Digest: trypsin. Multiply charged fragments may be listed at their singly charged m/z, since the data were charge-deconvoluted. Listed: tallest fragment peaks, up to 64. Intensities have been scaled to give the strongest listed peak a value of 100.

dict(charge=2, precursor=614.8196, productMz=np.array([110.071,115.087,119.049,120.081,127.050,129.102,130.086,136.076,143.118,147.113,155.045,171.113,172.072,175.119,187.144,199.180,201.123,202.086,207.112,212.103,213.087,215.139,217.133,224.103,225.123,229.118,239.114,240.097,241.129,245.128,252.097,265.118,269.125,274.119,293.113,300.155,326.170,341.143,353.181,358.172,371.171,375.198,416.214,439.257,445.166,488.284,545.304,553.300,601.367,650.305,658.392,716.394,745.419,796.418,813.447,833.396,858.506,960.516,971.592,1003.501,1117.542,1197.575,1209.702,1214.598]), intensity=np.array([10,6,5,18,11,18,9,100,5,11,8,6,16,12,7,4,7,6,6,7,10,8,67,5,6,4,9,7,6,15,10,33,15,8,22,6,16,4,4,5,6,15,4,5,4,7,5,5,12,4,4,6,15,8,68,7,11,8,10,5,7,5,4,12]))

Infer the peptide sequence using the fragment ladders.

With a charge of 2+, the precursor at m/z 614.8196 amounts to 1227.625 Da as a neutral molecule.

From a start of water plus a proton (19.018), the y ions read from the C-terminal end:
y1 147.113: +128.095 = K
y3 375.198: +228.085 = a gap that fits M + P, or N + N (order open)
y4 488.284: +113.086 = L/I
y5 601.367: +113.083 = L/I
y6 716.394: +115.027 = D
y7 813.447: +97.053 = P
y8 960.516: +147.069 = F
Interval from the last y ion to the full peptide (MH+): 268.12 = a gap that fits H + M (order open)

b ladder, read from the N-terminal end, beginning with a proton (1.007):
b2 172.072: +171.065 = a gap that fits G + N (order open)
b3 269.125: +97.053 = P

Sequence with mass gaps: [gap 171.065]PFPDLL[gap 228.085]K. L stands for leucine or isoleucine, which have the same mass.

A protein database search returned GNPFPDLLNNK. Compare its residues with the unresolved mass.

GN weighs 171.064, for the gap of 171.065.
NN weighs 228.086, for the gap of 228.085.
The peptide's calculated mass is 1227.625 Da.

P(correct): 99%
Ion assignments:
ion	m/z
imm. F	120.081
y1-H2O	129.102
y1-NH3	130.086
y1	147.113
b2-NH3	155.045
b2	172.072
a3	241.129
b3-NH3	252.097
b3	269.125
int PDL	326.170
y3-NH3	358.172
y3	375.198
int PDLL	439.257
y4	488.284
int PDLLN	553.300
y5	601.367
y6	716.394
y7-NH3	796.418
y7	813.447
y8	960.516